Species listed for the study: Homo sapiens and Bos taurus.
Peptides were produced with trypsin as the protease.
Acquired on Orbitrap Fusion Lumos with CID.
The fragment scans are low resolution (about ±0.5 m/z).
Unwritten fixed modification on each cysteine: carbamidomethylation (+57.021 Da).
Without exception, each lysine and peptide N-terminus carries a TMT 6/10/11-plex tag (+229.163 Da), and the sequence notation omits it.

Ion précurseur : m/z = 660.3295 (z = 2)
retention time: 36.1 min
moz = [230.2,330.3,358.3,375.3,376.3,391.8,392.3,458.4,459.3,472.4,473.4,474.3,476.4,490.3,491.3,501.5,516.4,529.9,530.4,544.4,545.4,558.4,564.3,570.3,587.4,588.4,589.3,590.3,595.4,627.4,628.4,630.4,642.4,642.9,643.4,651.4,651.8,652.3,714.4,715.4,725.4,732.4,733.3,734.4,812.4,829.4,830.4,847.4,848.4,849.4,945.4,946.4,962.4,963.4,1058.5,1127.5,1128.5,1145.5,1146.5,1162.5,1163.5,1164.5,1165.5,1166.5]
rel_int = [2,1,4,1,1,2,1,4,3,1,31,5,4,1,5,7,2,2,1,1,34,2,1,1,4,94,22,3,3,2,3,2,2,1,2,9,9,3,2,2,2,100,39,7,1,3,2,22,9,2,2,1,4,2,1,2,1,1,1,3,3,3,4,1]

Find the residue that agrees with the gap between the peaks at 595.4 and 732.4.
They sit 137.0 apart, and that matches histidine (H) (residue mass 137.1).

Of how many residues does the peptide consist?
9 residues long.

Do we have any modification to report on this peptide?
No, none to report.

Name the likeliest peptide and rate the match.
QDDHGYISR
P(correct): 99%

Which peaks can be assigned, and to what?
y3 at 375.3; b5^2 at 391.8; b2 at 473.4; b2 isotope at 474.3; b3 at 588.4; b3 isotope at 589.3; y5 at 595.4; precursor-18^2 at 651.4; b4 at 725.4; y6 at 732.4; y6 isotope at 733.3; y7-18 at 829.4; y7 at 847.4; y7 isotope at 848.4; y8 at 962.4; y8 isotope at 963.4

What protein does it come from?
Alpha-crystallin A chain (CRYAA, P02489, Homo sapiens), residues 104 to 112; the same sequence is also encoded elsewhere (other genes: 1).

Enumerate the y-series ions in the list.
y3, y5, y6, y7 and y8.

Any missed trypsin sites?
Zero.